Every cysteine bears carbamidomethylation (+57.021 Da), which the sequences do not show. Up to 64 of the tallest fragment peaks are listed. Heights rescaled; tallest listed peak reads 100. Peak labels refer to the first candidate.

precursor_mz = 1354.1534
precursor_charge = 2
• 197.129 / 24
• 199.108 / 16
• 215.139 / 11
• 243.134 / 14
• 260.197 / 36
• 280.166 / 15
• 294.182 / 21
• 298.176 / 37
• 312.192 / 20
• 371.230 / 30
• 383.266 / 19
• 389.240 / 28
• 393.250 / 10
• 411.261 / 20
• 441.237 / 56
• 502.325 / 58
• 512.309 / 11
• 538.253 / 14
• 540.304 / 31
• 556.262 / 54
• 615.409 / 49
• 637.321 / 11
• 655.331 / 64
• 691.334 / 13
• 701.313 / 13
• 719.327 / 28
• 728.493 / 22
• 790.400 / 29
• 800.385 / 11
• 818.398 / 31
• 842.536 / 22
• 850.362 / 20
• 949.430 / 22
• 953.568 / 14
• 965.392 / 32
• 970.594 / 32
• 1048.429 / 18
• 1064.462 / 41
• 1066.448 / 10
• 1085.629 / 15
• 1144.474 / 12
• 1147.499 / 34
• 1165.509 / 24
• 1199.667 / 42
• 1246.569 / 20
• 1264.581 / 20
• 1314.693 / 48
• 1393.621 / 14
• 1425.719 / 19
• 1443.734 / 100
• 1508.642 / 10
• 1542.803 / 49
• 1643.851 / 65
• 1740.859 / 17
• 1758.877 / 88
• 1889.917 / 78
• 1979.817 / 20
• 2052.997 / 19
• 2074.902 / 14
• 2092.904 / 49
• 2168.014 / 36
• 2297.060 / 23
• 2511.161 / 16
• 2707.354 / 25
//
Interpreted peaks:
| m/z | ion |
|---|---|
| 197.129 | b2 |
| 199.108 | internal PT |
| 215.139 | internal TL |
| 243.134 | internal LE |
| 260.197 | y2 |
| 280.166 | b3-H2O |
| 294.182 | internal PTL-H2O |
| 298.176 | b3 |
| 312.192 | internal PTL |
| 371.230 | y3-H2O |
| 383.266 | a4 |
| 389.240 | y3 |
| 393.250 | b4-H2O |
| 411.261 | b4 |
| 441.237 | internal PTLE |
| 502.325 | y4 |
| 512.309 | a5 |
| 540.304 | b5 |
| 556.262 | internal PTLED |
| 615.409 | y5 |
| 637.321 | b6-H2O |
| 655.331 | b6 |
| 719.327 | internal PTLEDY |
| 728.493 | y6 |
| 790.400 | a7 |
| 800.385 | b7-H2O |
| 818.398 | b7 |
| 842.536 | y7 |
| 949.430 | b8 |
| 953.568 | y8-NH3 |
| 970.594 | y8 |
| 1064.462 | b9 |
| 1085.629 | y9 |
| 1147.499 | b10-H2O |
| 1165.509 | b10 |
| 1199.667 | y10 |
| 1246.569 | b11-H2O |
| 1264.581 | b11 |
| 1314.693 | y11 |
| 1393.621 | b12 |
| 1425.719 | y12-H2O |
| 1443.734 | y12 |
| 1508.642 | b13 |
| 1542.803 | y13 |
| 1643.851 | y14 |
| 1740.859 | y15-H2O |
| 1758.877 | y15 |
| 1889.917 | y16 |
| 1979.817 | b17 |
| 2052.997 | y17 |
| 2074.902 | b18-H2O |
| 2092.904 | b18 |
| 2168.014 | y18 |
| 2297.060 | y19 |
Peptide matches:
  VPTLEDYMDTVEDNDQNLLLEIK, 98%
PTMs: none | Calculated mass: 2706.2946 Da | Precursor error: -0.9 ppm | Bond coverage: 20 of 22 | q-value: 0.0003 | Organism: Streptomyces rimosus | Order taken from the database: V1-P2, I22-K23

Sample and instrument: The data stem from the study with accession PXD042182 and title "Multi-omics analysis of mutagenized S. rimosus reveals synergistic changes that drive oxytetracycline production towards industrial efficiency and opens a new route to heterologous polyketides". In terms of species, the sample is from Streptomyces rimosus subsp. rimosus. Conditions of this sample: material: cells. Digestion: trypsin. The measurements were made on Q Exactive HF. Fragment m/z values are singly charged equivalents where a charge could be assigned, and as recorded otherwise.